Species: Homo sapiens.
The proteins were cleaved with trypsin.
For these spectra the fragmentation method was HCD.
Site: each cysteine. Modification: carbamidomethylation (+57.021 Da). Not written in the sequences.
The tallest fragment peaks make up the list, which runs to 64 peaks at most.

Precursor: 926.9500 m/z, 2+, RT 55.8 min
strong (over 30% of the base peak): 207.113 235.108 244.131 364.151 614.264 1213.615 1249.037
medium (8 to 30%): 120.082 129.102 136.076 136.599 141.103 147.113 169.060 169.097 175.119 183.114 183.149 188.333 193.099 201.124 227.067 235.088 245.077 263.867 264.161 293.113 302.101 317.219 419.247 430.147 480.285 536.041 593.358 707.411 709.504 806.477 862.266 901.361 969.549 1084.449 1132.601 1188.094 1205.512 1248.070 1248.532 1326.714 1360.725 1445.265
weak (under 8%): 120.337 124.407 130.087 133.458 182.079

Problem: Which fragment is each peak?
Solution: y_1 +K (147.11); y_3 +GL (317.22); y_4 +Y (480.29); y_6 +NI (707.41); y_7 +V (806.48); y_8 +Y (969.55); y_10 +Q(+0.98)D (1213.62); y_11 +I (1326.71); b_2 +SF (235.11); b_3 +E (364.15); y_1-H2O (129.10); y_1-NH3 (130.09); a_2 (207.11); int. Q(+0.98)D (245.08); int. EY (293.11); imm(F) (120.08); imm(Y) (136.08)

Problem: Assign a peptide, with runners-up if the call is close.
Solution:
1) SFEYIQ(+0.98)DYVNIYGLK | 0.90

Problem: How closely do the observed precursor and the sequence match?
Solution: Against the calculated m/z of 926.9538, the error is -4.1 ppm.

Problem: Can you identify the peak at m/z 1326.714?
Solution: m/z 1326.714: y_11, the last 11 residues (IQDYVNIYGLK), charge 1+.

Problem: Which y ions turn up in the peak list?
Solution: y1, y3, y4, y6, y7, y8, y10 and y11.

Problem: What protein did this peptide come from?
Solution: WASH complex subunit 5 (WASHC5, Q12768), residues 754 to 768.